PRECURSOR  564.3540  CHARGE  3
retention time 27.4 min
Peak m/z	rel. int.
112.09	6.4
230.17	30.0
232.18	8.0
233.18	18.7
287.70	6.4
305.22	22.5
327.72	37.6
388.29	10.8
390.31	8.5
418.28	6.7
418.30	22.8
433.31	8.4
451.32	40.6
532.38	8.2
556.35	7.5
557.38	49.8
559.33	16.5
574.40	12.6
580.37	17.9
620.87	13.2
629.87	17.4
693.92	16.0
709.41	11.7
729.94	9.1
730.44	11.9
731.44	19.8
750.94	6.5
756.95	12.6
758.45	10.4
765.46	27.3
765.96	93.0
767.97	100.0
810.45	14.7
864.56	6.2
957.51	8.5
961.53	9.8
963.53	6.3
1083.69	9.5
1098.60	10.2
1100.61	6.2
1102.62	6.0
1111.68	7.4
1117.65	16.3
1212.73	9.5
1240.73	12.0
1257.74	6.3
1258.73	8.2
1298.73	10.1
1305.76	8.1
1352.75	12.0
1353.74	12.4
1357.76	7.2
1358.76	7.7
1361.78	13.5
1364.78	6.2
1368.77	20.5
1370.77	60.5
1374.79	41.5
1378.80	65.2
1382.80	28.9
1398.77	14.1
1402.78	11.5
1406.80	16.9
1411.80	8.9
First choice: [TMTpro]-IRPPLTEEK[TMTpro], high
Modifications: a TMTpro tag on the N-terminus and a TMTpro tag on K9; Intensity explained: 31%; Bonds covered: 6 of 8; Protein match: Hexokinase-1 (Hk1, P17710)
Interpreted peaks:
ion	m/z
y1	451.32
y2	580.37
y3	709.41
y4	810.45
y7	1117.65
y7^2	559.33
b1	418.30
b2	574.40
b2^2	287.70
b7	1111.68
b7^2	556.35
b8	1240.73
b8^2	620.87
y1-H2O	433.31
b2-NH3	557.38
b3-NH3^2	327.72
b5-NH3	864.56
a1	390.31
a7	1083.69
a8	1212.73
imm R-NH3	112.09
intact tag	305.22

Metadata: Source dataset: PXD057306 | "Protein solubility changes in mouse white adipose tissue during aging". Organism(s): Mus musculus. Sample details: run type: fraction series; material: white adipose tissue; fraction: basic pH reverse phase fraction 34. Digestion protease: trypsin. Which instrument and fragmentation? Q Exactive HF and HCD.